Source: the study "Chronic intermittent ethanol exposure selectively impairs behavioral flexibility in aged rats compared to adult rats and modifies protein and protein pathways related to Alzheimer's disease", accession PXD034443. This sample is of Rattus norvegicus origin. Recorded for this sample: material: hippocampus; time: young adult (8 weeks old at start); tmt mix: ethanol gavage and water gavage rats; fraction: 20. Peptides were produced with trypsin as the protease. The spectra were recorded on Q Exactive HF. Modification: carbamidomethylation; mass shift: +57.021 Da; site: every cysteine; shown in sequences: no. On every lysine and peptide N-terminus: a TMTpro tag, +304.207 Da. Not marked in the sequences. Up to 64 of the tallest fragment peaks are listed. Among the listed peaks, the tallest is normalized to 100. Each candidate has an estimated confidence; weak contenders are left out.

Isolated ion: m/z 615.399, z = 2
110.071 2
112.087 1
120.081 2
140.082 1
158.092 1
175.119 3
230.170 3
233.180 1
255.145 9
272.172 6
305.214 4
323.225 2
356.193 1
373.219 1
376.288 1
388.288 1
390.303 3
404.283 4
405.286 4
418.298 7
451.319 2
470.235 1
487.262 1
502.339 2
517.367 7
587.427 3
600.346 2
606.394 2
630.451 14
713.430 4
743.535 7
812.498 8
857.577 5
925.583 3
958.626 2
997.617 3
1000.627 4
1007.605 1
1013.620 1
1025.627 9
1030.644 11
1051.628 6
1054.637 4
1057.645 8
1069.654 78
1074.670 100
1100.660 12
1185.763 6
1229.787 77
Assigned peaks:
y1: 175.119
y2: 272.172
y3: 373.219
y4: 487.262
y5: 600.346
y6: 713.430
y7: 812.498
b1: 418.298
b2: 517.367
b3: 630.451
b4: 743.535
b5: 857.577
b6: 958.626
y1-17: 158.092
y2-17: 255.145
y3-17: 356.193
y4-17: 470.235
a1: 390.303
precursor-18^2: 606.394
precursor: 1229.787
immonium R-17: 112.087
tag ion: 305.214
What it could be:
1. LVLINTPR (prob. 99%)
PTMs: only the fixed ones; Theoretical neutral mass: 1228.7828 Da; Share of listed intensity explained: 38%; Bond coverage: 7 of 7; From protein: Putative hydroxypyruvate isomerase (Hyi, F1LZJ4); Measured neutral mass: 1228.783 Da; Residues whose order the peaks leave open: none